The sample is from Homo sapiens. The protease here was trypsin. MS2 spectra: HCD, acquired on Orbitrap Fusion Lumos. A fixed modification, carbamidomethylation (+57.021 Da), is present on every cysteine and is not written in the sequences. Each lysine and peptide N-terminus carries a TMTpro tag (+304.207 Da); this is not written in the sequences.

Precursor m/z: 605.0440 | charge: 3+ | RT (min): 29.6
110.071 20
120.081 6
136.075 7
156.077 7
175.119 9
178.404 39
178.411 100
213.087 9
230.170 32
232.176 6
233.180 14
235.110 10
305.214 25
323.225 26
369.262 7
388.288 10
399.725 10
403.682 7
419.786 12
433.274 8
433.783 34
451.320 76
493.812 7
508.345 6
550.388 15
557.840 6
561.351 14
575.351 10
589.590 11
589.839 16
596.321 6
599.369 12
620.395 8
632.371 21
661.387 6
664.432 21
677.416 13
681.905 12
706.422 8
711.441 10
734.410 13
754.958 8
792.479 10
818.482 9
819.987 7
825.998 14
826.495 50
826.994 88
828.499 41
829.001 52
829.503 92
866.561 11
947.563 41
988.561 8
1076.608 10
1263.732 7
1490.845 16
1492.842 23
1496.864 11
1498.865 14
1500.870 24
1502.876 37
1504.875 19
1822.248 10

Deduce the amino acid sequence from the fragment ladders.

Precursor (3+) at m/z 605.0440: neutral mass 1812.110 Da.

Starting from water plus a proton (19.018), the y series reads from the C-terminus:
y1 451.320: +432.302 = K(+304.21)
y2 550.388: +99.068 = V
y3 664.432: +114.044 = N
y5 947.563: +283.131 = a gap (could be P + W, in either order)
y6 1076.608: +129.045 = E
Interval from the last y ion to the full peptide (MH+): 736.51 = K(+304.21) with the terminal +304.21

b series, read from the N-terminus, beginning at a proton (1.007):
b2 866.561: +865.554 = a gap (could be E + K(+304.21), after taking off the terminal +304.21, in either order)
b 1263.732: +397.171 = an unassigned stretch
Gap between the last b ion and the whole peptide (MH+, less water): 531.37 = a gap (could be K(+304.21) + V, in either order)

Combined: KE[283.131 Da]NVK. These steps give only the mass of each gap.

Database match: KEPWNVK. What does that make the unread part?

283.131 Da is PW, whose residues add up to 283.132.
Total: 1812.108 Da calculated, 1812.110 Da from the precursor.

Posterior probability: 98%
What each peak is: intact tag (305.21); b1++ (369.26); b2++ (433.78); y1+ (451.32); y2+ (550.39); b4++ (575.35); precursor-NH3+++ (599.37); b5++ (632.37); y3+ (664.43); b6++ (681.91); b2+ (866.56); y5+ (947.56); y6+ (1076.61); b5+ (1263.73)